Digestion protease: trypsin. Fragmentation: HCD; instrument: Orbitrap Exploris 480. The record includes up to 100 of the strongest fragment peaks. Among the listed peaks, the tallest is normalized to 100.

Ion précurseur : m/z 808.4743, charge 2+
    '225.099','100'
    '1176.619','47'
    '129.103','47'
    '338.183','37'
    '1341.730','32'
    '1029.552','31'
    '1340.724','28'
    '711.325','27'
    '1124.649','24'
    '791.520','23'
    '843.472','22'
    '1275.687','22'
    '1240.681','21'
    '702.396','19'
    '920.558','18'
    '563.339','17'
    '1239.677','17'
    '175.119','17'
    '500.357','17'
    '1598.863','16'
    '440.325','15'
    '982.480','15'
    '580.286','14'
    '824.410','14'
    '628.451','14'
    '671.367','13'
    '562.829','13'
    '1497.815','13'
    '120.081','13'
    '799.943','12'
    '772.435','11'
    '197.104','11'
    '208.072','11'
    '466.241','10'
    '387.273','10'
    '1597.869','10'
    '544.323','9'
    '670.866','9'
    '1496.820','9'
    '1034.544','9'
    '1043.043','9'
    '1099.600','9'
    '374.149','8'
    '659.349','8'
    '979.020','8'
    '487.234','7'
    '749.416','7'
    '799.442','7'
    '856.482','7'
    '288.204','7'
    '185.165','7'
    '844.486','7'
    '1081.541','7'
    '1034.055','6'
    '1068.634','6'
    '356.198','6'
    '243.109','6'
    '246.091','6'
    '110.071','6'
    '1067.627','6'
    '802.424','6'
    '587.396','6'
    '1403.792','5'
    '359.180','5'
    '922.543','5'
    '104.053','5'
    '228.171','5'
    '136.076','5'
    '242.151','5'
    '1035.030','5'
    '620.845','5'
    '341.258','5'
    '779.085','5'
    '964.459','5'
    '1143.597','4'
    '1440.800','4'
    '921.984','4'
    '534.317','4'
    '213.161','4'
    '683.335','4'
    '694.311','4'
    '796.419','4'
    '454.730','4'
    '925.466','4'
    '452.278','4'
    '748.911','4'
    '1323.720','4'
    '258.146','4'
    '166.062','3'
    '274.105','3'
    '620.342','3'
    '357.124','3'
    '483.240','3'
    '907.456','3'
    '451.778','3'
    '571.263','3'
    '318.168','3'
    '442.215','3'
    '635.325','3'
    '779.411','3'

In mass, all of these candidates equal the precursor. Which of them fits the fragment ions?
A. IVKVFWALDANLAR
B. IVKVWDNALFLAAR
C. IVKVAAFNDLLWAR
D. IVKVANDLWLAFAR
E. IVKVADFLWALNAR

Answer: A

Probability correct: 0.99
Peak assignments:
120.081,F immonium
175.119,y_1
185.165,a_2
213.161,b_2
341.258,b_3
440.325,b_4
544.323,y_5
587.396,b_5
620.342,b_11-H2O 2+
620.845,b_11-NH3 2+
659.349,y_6
702.396,y_12 2+
772.435,y_7
843.472,y_8
1029.552,y_9
1176.619,y_10
1240.681,b_11-NH3
1275.687,y_11
1403.792,y_12
Probably mixed in: SHIQNMITGVTDGFEYKLVIR [z=3] - b_2 225.099, y_2 288.204, b_3 338.183, y_3 387.273, b_4 466.241, y_4 500.357, b_5 580.286, y_5 628.451, b_6 711.325, y_6 791.520, b_7 824.410, y_7 920.558, b_8 925.466, b_9 982.480, y_8 1067.627, y_9 1124.649, y_10 1239.677, y_11 1340.724, y_13 1496.820, y_14 1597.869